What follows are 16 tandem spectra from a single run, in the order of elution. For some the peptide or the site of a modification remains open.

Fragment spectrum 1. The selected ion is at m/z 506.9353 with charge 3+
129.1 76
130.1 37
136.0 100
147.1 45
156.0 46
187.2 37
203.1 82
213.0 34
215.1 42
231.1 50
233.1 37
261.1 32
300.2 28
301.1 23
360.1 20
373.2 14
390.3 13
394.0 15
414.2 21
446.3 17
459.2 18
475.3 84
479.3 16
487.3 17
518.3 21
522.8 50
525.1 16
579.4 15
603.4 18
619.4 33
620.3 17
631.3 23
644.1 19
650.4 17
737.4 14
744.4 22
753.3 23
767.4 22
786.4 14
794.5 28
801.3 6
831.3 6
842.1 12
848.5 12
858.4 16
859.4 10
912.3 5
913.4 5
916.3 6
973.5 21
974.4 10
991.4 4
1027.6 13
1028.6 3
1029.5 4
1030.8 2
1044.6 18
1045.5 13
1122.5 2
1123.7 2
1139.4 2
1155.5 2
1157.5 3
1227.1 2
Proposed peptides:
  TEEIANDIIKENK picked at isotope +2 (99%)
Modified residues: none
Matched intensity: 42%
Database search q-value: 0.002
Labelled peaks: {"y1-H2O": 129.1, "y1": 147.1, "a2": 203.1, "b2-H2O": 213.0, "b2": 231.1, "y2": 261.1, "b3": 360.1, "y6^2 or y3-NH3": 373.2, "y3": 390.3, "y8^2": 487.3, "y4": 518.3, "y9^2": 522.8, "y10^2": 579.4, "y5": 631.3, "y11^2": 644.1, "y6": 744.4, "y8": 973.5, "y8 M+1": 974.4, "y9": 1044.6, "y9 M+1": 1045.5, "y10": 1157.5}

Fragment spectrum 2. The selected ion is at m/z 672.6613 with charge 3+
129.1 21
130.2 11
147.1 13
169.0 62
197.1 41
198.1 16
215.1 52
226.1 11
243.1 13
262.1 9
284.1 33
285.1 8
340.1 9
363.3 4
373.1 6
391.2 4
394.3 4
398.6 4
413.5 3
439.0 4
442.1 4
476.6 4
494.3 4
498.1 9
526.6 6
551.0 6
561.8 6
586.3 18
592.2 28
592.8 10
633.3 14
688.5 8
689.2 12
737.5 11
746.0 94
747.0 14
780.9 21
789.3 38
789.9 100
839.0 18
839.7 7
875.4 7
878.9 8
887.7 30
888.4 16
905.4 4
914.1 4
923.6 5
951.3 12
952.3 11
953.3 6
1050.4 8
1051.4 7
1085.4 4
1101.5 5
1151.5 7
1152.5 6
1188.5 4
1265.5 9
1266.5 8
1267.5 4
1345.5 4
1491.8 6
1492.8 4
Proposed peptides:
  Q(+0.98)LPVSPQNTVSVRCDEDK (95%)
Modified residues: deamidation on Q1
Matched intensity: 44%
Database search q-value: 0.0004
Labelled peaks: {"y1-H2O": 129.1, "y1": 147.1, "a2": 215.1, "b2-NH3": 226.1, "b2": 243.1, "y2": 262.1, "b3": 340.1, "y3-H2O": 373.1, "y3": 391.2, "y5-NH3 or y16^3": 592.2, "y11^2": 633.3, "y12-H2O^2": 688.5, "y13^2": 746.0, "y14^2": 789.3, "y15^2": 839.0, "y16^2": 887.7, "y8": 951.3, "y9": 1050.4, "y10": 1151.5, "y11": 1265.5, "y11 M+1": 1266.5}

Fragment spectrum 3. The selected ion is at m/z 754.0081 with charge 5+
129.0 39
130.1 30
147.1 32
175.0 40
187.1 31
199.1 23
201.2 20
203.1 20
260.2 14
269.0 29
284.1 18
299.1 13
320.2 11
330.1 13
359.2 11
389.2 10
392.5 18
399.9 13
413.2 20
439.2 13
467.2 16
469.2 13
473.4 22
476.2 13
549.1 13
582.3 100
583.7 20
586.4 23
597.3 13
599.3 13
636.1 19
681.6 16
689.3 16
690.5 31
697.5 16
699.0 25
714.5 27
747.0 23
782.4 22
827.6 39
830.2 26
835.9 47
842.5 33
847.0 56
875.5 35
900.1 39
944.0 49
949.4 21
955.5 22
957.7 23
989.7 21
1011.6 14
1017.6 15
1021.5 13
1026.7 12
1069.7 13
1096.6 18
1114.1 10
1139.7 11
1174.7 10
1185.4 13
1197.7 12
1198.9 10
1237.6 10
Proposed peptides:
  TTVSNKPAQGISKKPATVGNGEDESAELIQQINVLK picked at isotope +1 (85%)
Modified residues: none
Matched intensity: 29%
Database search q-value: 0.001
Labelled peaks: {"y1-H2O": 129.0, "y1": 147.1, "a2": 175.0, "b2": 203.1, "y2": 260.2, "b3-H2O": 284.1, "y3": 359.2, "b4": 389.2, "y4": 473.4, "y5": 586.4, "y10^2": 599.3, "y6": 714.5, "b8-NH3": 782.4, "y7": 842.5, "b27^3": 900.1, "y8": 955.5, "y28^3": 989.7, "y10": 1197.7}

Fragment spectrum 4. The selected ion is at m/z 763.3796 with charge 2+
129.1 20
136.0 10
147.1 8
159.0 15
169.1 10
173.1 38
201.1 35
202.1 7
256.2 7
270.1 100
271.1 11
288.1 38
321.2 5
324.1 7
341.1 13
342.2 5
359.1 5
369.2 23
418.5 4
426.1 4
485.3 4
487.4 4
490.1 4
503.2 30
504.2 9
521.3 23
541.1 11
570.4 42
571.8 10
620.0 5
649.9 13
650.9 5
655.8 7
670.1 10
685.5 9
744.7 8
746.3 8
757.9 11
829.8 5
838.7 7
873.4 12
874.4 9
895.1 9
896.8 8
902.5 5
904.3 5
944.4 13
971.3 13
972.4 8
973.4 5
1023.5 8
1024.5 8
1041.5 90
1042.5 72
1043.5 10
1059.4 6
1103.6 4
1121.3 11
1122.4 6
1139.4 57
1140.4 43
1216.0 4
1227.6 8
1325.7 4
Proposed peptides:
  SLSVPASTLS(+79.97)PSTAK (95%)
Modified residues: phosphorylation on S10
Matched intensity: 72%
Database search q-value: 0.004
Labelled peaks: {"y1-H2O": 129.1, "y1": 147.1, "a2": 173.1, "b2": 201.1, "b3-H2O": 270.1, "b3": 288.1, "a4": 359.1, "b4-H2O": 369.2, "y5-H2O": 485.3, "y5": 503.2, "y5 M+1": 504.2, "y11-H3PO4^2": 521.3, "y11^2": 570.4, "y12^2": 620.0, "y7-H3PO4": 685.5, "y9-H3PO4": 873.4, "y10-H3PO4": 944.4, "y9": 971.3, "y9 M+1": 972.4, "b10": 1023.5, "y11-H3PO4": 1041.5, "y10": 1042.5, "y10 M+1": 1043.5, "y11": 1139.4, "y11 M+1": 1140.4, "y13-H3PO4": 1227.6, "y13": 1325.7}

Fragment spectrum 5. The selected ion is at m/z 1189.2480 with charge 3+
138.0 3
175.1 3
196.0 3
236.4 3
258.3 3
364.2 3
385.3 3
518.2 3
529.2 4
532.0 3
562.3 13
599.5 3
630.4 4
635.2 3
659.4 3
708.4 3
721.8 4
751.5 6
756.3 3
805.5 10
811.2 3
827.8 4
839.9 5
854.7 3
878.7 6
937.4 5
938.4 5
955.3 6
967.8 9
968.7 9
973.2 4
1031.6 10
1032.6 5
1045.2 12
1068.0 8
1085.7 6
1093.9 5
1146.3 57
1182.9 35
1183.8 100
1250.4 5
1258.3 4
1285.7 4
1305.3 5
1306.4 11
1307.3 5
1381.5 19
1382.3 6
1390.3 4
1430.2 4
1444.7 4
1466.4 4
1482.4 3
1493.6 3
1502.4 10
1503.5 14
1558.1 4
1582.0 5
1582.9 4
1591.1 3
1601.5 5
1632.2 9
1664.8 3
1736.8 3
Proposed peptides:
  EVRPNIMDRSNEYSIEKPMEILDQDKQMR picked at isotope +1 (90%)
Modified residues: none
Matched intensity: 54%
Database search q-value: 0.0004
Labelled peaks: {"y1": 175.1, "b3": 385.3, "y4": 562.3, "y6": 805.5, "b8-NH3": 938.4, "b8": 955.3, "b16^2": 967.8, "b17^2": 1031.6, "y9": 1146.3, "precursor-H2O^3": 1182.9, "y19^2": 1183.8, "b24^2": 1444.7, "b25^2": 1502.4, "y12": 1503.5}

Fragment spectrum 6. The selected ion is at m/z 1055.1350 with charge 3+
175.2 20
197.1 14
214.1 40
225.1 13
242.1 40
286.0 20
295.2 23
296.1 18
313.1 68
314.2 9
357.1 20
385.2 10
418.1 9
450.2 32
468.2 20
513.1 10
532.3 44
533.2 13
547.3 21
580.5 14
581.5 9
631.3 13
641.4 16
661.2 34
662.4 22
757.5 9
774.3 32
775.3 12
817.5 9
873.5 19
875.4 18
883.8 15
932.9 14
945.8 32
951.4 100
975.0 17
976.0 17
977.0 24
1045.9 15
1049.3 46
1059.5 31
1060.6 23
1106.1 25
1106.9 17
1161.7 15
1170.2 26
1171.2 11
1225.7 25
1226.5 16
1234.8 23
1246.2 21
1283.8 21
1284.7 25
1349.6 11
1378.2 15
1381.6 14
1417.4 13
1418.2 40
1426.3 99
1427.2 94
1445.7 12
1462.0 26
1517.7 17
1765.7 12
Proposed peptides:
  QLAPGMVQQM(+15.99)QSVCSD(-18.01)CNGEGEVINEKDR (50%)
  QLAPGMVQQM(+15.99)QSVCS(-18.01)DCNGEGEVINEKDR (25%)
  QLAPGMVQQM(+15.99)QSVCSDCNGE(-18.01)GEVINEKDR (5%)
Labelled peaks for the first candidate: {"y1": 175.2, "a2": 214.1, "b2-NH3": 225.1, "b2": 242.1, "b3-H2O": 295.2, "b3": 313.1, "y3": 418.1, "b5-NH3": 450.2, "y4": 547.3, "y5": 661.2, "y6": 774.3, "y6 M+1": 775.3, "y7": 873.5, "y16^2": 875.4, "y27^3": 975.0, "precursor-H2O^3": 1049.3, "y9": 1059.5, "y9 M+1": 1060.6, "y20^2": 1106.1, "y21^2": 1170.2, "y23^2": 1283.8, "y26^2": 1426.3, "y27^2": 1462.0, "b14": 1517.7}

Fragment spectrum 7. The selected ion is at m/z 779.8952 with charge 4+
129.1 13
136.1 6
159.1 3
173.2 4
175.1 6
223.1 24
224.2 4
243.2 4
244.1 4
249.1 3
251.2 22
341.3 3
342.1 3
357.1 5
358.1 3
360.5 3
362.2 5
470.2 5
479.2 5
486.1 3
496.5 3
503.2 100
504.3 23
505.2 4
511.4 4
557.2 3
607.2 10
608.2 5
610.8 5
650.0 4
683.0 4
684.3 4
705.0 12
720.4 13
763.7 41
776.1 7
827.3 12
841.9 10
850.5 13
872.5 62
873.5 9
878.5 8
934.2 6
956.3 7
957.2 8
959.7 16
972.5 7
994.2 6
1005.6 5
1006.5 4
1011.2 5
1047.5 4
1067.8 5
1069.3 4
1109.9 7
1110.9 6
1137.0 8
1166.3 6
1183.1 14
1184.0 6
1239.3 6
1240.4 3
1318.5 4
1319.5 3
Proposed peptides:
  HIEVQILGDKYGNVVHLYERDC(+31.99)SIQR (30%)
Labelled peaks: {"immonium Y": 136.1, "y1": 175.1, "a2": 223.1, "b2": 251.2, "b3-H2O": 362.2, "b4": 479.2, "y4": 503.2, "y4 M+1": 504.3, "b5": 607.2, "y17^3": 705.0, "b6": 720.4, "b21^3": 827.3, "b8-H2O or b22^3": 872.5, "b9": 1005.6, "y17-H2O^2": 1047.5, "b20^2": 1183.1}

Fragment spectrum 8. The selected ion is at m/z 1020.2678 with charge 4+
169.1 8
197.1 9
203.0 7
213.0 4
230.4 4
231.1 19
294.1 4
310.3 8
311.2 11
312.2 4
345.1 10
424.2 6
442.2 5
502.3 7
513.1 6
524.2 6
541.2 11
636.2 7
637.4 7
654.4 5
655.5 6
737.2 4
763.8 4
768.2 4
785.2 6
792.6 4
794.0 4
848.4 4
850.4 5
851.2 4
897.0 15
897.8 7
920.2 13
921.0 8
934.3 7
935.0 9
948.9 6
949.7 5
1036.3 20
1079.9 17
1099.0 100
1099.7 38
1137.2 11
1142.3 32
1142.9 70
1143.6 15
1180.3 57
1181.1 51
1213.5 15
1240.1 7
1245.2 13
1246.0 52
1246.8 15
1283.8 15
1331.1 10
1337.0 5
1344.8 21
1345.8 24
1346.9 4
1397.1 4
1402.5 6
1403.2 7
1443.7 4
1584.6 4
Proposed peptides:
  TENPVLMGMSSQN(+0.98)GQLRGPLKPSAGPGGGGTQTQQINQLK (70%)
Labelled peaks: {"a2": 203.0, "b2-H2O": 213.0, "b2": 231.1, "b3": 345.1, "b4-H2O": 424.2, "b4": 442.2, "y4": 502.3, "b5-NH3": 524.2, "b5": 541.2, "b6-H2O": 636.2, "b6": 654.4, "b7-NH3": 768.2, "b7": 785.2, "y16^2": 792.6, "y27^3 or b27-H2O^3": 897.0, "y19^2": 920.2, "b32^3 or y31^3": 1036.3, "y32^3 or y22-H2O^2": 1079.9, "y33^3": 1099.0, "y34^3": 1142.3, "y35^3": 1180.3, "y38^3": 1283.8, "y27^2 or b27-H2O^2": 1344.8}

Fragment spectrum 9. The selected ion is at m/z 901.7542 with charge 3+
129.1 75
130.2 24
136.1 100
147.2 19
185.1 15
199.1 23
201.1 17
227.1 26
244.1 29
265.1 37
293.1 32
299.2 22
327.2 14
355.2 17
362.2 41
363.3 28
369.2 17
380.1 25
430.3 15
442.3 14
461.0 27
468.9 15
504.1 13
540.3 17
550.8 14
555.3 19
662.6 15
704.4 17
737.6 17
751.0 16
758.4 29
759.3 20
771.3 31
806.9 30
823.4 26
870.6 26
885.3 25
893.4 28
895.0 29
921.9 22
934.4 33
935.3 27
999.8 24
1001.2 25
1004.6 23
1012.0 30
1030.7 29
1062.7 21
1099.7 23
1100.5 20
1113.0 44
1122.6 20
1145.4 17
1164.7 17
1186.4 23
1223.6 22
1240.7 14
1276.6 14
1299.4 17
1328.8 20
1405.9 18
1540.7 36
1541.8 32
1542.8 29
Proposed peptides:
  YESVYGSQFTPCQLLIDHANDSSK picked at isotope +1 (90%)
Modified residues: none
Matched intensity: 35%
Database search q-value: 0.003
Labelled peaks: {"y1-H2O": 129.1, "immonium Y": 136.1, "y1": 147.2, "a2": 265.1, "b2": 293.1, "b3-H2O": 362.2, "b3": 380.1, "y7": 758.4, "y14^2": 771.3, "y16^2": 895.0, "y10": 1099.7, "y20^2": 1113.0, "b10-NH3": 1145.4, "y14": 1540.7, "y14 M+1": 1541.8}

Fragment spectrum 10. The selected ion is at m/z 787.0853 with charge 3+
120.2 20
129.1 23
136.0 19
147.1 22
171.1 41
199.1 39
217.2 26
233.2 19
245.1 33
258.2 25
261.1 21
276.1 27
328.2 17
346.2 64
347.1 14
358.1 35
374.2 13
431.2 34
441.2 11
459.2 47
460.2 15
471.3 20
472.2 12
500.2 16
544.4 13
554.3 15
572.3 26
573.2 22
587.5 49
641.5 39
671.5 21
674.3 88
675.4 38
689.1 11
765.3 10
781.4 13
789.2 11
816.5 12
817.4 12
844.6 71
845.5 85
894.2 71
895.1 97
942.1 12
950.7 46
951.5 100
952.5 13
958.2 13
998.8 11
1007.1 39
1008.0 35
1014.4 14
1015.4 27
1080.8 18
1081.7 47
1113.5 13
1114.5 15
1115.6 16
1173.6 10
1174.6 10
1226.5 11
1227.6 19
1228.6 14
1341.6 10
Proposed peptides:
  TPFLLVGTQ(+0.98)IDLRDDPSTIEK (80%)
  TPFLLVGTQIDLRDDPSTIEK picked at isotope +1 (10%)
Labelled peaks for the first candidate: {"y1-H2O": 129.1, "y1": 147.1, "a2": 171.1, "b2": 199.1, "y2": 276.1, "b3-H2O": 328.2, "b3": 346.2, "a4": 431.2, "b4-H2O": 441.2, "b4": 459.2, "b4 M+1": 460.2, "b5-H2O": 554.3, "b5": 572.3, "y10^2": 587.5, "b12-H2O^2": 641.5, "b6": 671.5, "y6": 674.3, "y6 M+1": 675.4, "precursor-H2O^3": 781.4, "y14^2": 816.5, "y15^2": 844.6, "y16^2": 894.2, "y17-H2O^2": 942.1, "y17^2": 950.7, "y10": 1173.6}

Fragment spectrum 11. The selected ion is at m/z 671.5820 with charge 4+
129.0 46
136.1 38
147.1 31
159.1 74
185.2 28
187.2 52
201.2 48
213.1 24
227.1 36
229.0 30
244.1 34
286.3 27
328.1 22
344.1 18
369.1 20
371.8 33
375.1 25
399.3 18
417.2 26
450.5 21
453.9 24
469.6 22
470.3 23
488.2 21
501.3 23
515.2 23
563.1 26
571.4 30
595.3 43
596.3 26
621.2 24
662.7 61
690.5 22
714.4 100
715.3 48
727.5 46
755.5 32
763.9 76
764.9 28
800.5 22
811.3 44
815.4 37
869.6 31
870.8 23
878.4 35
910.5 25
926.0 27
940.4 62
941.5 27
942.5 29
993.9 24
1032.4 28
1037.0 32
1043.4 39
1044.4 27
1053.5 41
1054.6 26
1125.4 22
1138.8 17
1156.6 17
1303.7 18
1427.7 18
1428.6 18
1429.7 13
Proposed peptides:
  SVGSLQQDLDLVSSEAIECISSHHK picked at isotope +1 (99%)
Modified residues: none
Matched intensity: 42%
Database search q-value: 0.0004
Labelled peaks: {"y1-H2O": 129.0, "y1": 147.1, "a2": 159.1, "b2": 187.2, "b3": 244.1, "y5": 595.3, "y13^2": 714.4, "y14^2": 763.9, "y7": 811.3, "b8 or b16^2": 815.4, "y16^2": 878.4, "b9-H2O": 910.5, "y8": 940.4, "y8 M+1": 941.5, "b10": 1043.4, "b10 M+1": 1044.4, "y9": 1053.5, "y9 M+1": 1054.6, "b11": 1156.6, "y13": 1427.7, "y13 M+1": 1428.6}

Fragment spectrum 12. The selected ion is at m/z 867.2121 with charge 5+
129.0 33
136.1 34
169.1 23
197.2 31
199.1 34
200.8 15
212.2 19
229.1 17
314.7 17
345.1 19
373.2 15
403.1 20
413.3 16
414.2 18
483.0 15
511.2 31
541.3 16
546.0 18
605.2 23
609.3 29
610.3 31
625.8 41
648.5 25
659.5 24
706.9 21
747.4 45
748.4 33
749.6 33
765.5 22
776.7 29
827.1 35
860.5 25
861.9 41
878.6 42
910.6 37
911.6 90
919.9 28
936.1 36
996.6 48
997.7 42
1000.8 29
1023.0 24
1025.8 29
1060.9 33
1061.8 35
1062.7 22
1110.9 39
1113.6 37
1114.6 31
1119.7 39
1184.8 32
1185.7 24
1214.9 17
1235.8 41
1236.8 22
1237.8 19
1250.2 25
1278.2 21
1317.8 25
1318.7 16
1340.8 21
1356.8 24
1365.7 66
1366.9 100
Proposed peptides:
  VGASVSFPVMPNANNDPYCFVEFYEHRDAAAALAAMNGRK picked at isotope +2 (85%)
Modified residues: none
Matched intensity: 24%
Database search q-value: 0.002
Labelled peaks: {"a2 or y1-H2O": 129.0, "immonium Y": 136.1, "b5": 414.2, "y5": 605.2, "b7": 648.5, "y7": 747.4, "y8": 860.5, "y23^3": 878.6, "y18^2": 996.6, "y20^2": 1110.9, "y22^2": 1235.8, "y24-H2O^2": 1356.8, "y24^2": 1365.7}

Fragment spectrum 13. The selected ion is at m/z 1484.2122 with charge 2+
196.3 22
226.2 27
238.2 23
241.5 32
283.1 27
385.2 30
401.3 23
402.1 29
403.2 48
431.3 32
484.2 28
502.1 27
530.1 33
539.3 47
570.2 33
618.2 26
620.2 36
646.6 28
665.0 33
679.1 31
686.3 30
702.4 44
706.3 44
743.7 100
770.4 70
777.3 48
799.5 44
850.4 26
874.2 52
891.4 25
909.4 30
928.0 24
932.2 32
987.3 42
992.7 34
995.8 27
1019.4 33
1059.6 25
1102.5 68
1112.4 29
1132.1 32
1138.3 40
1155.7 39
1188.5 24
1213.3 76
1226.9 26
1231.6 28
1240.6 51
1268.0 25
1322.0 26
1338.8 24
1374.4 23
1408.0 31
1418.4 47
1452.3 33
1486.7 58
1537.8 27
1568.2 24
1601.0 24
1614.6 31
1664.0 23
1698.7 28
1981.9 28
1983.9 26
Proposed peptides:
  SGDAAIVEMIPGKPMCVESFSDYPPLGR picked at isotope +1 (85%)
Modified residues: none
Matched intensity: 15%
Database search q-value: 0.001
Protein: Elongation factor 1-alpha, oocyte form (eef1ao, P17507)
Labelled peaks: {"b5": 402.1, "y5": 539.3, "y6": 702.4, "b17^2": 850.4, "b9": 874.2, "b10": 987.3, "y20^2": 1112.4, "y10": 1138.3, "y22^2": 1226.9}

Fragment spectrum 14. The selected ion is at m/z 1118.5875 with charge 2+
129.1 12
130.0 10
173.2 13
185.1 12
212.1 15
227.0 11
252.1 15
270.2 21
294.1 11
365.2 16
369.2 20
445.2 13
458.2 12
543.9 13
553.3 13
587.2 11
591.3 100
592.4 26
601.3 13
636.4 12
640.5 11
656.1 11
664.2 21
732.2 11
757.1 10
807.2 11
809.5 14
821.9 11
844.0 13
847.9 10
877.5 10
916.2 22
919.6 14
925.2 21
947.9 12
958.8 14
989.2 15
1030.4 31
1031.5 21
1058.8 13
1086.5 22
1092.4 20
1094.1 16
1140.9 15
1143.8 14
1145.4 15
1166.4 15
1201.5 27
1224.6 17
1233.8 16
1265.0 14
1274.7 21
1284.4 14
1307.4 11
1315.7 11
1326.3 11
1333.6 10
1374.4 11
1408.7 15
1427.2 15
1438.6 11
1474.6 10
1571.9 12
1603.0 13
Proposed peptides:
  SLSVLSSSTVMINPDIPEAFK picked at isotope +1 (99%)
Modified residues: none
Matched intensity: 36%
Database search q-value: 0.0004
Labelled peaks: {"y1-H2O": 129.1, "a2": 173.2, "b3-H2O": 270.2, "y2": 294.1, "y3": 365.2, "b4-H2O": 369.2, "b6": 587.2, "y5": 591.3, "y5 M+1": 592.4, "y17^2": 925.2, "y9": 1030.4, "y9 M+1": 1031.5, "b11": 1092.4, "y10": 1143.8, "y11": 1274.7, "y13": 1474.6}

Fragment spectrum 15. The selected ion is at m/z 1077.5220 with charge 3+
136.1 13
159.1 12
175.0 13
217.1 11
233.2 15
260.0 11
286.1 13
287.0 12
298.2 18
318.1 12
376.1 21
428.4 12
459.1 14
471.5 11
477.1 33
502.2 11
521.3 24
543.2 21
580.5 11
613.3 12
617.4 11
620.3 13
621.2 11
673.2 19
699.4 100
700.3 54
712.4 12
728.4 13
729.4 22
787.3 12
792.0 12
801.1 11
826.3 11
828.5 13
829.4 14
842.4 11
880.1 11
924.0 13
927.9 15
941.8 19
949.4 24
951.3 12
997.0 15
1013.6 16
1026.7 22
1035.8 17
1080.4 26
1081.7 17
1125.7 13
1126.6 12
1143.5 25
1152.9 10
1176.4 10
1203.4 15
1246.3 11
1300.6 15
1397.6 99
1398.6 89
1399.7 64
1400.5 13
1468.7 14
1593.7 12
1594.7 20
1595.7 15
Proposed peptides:
  WVDTQVVLAM(+15.99)PYDTPVPGYMNNTVNTMR picked at isotope +2 (90%)
Modified residues: oxidation on M10
Matched intensity: 43%
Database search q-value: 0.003
Labelled peaks: {"immonium Y": 136.1, "immonium W": 159.1, "y1": 175.0, "b2": 286.1, "b4": 502.2, "y4": 521.3, "b10^2": 580.5, "b5-NH3": 613.3, "y5": 620.3, "y12^2": 699.4, "b6-NH3": 712.4, "b6": 729.4, "b7": 828.5, "y8": 949.4, "y18^2": 1035.8, "y9": 1080.4, "y11": 1300.6, "y12": 1397.6, "y12 M+1": 1398.6, "y14": 1593.7}

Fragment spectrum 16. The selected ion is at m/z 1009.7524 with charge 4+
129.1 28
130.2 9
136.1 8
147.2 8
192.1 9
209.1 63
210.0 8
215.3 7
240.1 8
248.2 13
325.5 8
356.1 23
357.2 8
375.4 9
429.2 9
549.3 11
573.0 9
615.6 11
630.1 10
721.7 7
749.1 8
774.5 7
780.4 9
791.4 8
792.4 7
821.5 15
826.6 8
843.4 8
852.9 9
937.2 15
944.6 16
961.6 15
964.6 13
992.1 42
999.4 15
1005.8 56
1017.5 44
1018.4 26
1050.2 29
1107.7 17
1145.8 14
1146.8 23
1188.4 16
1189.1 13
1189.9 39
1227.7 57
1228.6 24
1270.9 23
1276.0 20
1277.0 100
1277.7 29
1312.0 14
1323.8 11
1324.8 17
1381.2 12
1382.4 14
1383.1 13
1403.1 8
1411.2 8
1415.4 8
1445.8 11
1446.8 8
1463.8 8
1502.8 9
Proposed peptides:
  AHFNMDESGLLTLDRVEAVFETVADEKPELESTLTK picked at isotope +1 (98%)
Modified residues: none
Matched intensity: 35%
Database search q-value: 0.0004
Labelled peaks: {"y1-H2O": 129.1, "y1": 147.2, "b2": 209.1, "y2": 248.2, "b3": 356.1, "b3 M+1": 357.2, "y5": 549.3, "y7-NH3": 774.5, "y14^2": 780.4, "y7": 791.4, "y9-H2O": 999.4, "y9": 1017.5, "b19^2": 1050.2, "y10 or y31^3": 1145.8, "b21^2": 1188.4, "y33^3": 1227.7, "b24^2": 1323.8, "b25^2": 1381.2, "y25^2": 1411.2, "b26^2": 1445.8}

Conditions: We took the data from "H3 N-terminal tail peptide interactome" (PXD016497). Organism of origin: Xenopus laevis. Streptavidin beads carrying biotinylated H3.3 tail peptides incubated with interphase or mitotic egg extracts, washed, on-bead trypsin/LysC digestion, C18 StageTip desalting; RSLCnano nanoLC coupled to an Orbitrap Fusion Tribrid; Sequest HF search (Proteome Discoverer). Peptides were generated by digestion with trypsin. Fragmentation = HCD. The fragment scans are low resolution (about ±0.5 m/z).